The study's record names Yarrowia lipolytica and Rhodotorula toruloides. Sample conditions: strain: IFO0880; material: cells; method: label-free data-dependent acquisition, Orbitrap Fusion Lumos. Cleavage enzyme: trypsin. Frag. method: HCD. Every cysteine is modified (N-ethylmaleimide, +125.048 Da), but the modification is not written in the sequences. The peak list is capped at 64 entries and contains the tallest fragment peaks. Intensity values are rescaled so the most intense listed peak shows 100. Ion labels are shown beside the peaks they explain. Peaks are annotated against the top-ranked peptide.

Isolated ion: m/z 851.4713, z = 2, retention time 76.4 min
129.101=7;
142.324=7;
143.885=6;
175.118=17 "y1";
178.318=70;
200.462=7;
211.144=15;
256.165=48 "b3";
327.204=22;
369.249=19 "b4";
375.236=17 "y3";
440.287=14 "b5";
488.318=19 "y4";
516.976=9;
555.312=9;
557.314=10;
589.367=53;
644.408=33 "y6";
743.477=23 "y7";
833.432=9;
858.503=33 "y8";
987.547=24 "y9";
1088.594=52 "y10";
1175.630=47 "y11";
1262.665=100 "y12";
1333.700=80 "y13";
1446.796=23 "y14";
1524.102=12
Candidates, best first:
  AAILASSTEDVGVLTVR, probability 99%
PTMs: none; Calculated monoisotopic mass: 1700.9309 Da; Mass error: -1.7 ppm; Share of listed intensity explained: 70%; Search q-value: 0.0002; Neutral mass: 1700.928 Da; Order not fixed by the main ion series: A1-I3, G12-V13, T15-V16